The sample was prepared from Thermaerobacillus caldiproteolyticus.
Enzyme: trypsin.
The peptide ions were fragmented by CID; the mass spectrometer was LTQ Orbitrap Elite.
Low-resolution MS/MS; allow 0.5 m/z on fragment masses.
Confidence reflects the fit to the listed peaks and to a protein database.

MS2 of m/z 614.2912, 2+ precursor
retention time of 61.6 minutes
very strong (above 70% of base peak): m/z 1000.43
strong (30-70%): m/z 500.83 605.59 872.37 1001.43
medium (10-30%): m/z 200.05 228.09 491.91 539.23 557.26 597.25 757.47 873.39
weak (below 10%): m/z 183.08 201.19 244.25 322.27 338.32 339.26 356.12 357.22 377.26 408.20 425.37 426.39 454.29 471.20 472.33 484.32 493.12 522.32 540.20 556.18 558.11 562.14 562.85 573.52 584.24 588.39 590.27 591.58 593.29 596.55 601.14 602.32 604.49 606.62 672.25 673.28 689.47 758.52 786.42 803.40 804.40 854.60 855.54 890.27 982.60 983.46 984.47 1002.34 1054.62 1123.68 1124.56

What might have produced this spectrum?
NIQDFANSYR
Chance of being right: 99%

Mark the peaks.
mz,ion
425.37,y_3 +SYR
539.23,y_4 +N
757.47,y_6 +FA
872.37,y_7 +D
1000.43,y_8 +Q
500.83,y_8++
557.26,y_9++ +I
228.09,b_2 +NI
356.12,b_3 +Q
471.20,b_4 +D
803.40,b_7 +FAN
890.27,b_8 +S
593.29,y_5-NH3
983.46,y_8-NH3
491.91,y_8-H2O++
454.29,b_4-NH3
672.25,b_6-NH3
786.42,b_7-NH3
200.05,a_2
590.27,a_5
338.32,y_2 or b_3-H2O
605.59,prec-H2O++
357.22,b_3 isotope
426.39,y_3 isotope
472.33,b_4 isotope
540.20,y_4 isotope
673.28,b_6-NH3 isotope
758.52,y_6 isotope
804.40,b_7 isotope
984.47,y_8-NH3 isotope
1001.43,y_8 isotope

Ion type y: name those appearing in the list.
y3, y4, y6, y7, y8 and y9.

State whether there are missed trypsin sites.
No, none.

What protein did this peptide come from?
Putative phosphoesterase HNR31_001748 (HNR31_001748, A0A7V9Z6H1), residues 12 to 21.

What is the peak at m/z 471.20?
The peak at m/z 471.20 is b_4: the first 4 residues (NIQD), charge 1+.